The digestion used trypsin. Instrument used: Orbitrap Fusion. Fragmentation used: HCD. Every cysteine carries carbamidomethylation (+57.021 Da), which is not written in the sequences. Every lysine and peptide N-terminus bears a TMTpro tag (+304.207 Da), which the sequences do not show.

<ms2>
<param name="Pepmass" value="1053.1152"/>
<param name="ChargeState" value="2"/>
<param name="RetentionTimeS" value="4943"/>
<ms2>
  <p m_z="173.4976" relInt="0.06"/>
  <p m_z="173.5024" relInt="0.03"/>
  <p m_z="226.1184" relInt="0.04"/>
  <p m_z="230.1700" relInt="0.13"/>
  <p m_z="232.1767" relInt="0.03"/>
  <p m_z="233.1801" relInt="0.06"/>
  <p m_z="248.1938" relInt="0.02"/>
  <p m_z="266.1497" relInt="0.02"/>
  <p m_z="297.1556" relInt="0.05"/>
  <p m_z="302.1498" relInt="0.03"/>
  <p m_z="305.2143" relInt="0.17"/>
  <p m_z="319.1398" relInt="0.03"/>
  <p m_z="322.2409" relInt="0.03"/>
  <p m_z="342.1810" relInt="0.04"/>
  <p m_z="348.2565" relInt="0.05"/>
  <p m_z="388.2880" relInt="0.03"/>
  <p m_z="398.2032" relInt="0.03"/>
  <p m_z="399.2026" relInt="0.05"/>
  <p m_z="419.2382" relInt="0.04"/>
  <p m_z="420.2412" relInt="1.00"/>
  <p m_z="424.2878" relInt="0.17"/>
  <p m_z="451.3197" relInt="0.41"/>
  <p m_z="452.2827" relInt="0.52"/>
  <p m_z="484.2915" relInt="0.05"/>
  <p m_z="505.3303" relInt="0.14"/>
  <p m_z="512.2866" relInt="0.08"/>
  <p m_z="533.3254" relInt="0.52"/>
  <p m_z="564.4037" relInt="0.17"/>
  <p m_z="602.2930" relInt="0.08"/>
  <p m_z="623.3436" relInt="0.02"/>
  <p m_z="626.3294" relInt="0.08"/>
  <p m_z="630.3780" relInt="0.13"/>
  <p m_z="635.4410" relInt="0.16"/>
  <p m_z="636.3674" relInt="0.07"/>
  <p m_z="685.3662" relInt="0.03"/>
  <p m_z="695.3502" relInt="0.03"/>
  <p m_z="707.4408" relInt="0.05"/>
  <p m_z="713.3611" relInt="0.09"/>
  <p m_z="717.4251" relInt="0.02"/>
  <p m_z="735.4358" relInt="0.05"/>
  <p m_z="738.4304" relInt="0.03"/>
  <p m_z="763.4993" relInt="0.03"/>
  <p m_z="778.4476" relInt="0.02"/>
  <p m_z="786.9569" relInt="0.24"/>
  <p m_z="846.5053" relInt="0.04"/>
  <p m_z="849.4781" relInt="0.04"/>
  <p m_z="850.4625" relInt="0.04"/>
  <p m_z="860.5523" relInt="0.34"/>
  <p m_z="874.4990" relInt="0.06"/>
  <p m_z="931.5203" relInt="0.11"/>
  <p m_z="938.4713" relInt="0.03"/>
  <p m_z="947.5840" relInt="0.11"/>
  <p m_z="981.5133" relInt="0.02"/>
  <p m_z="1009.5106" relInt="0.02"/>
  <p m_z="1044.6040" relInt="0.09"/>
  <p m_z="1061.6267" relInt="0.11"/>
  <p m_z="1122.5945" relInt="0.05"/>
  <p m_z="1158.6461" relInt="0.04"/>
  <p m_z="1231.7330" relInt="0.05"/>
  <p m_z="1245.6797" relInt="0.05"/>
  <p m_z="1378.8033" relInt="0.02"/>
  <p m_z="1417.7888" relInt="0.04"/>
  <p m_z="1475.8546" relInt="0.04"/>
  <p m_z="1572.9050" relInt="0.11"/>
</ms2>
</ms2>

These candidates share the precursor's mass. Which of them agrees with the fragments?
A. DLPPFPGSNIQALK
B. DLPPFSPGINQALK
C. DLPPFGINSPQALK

The answer is C, DLPPFGINSPQALK.

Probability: 99%
Assignments: 226.12 is int. PQ | 297.16 is int. PQA | 302.15 is int. PFG | 305.21 is whole tag | 342.18 is int. PPF | 399.20 is int. PPFG | 420.24 is b1 | 451.32 is y1 | 505.33 is a2 | 512.29 is int. PPFGI | 533.33 is b2 | 564.40 is y2 | 626.33 is int. PPFGIN | 630.38 is b3 | 635.44 is y3 | 738.43 is y11++ | 763.50 is y4 | 778.45 is y12-NH3++ | 786.96 is y12++ | 846.51 is a5 | 860.55 is y5 | 874.50 is b5 | 931.52 is b6 | 947.58 is y6 | 1044.60 is b7 | 1061.63 is y7 | 1158.65 is b8 | 1231.73 is y9 | 1245.68 is b9 | 1378.80 is y10 | 1475.85 is y11 | 1572.91 is y12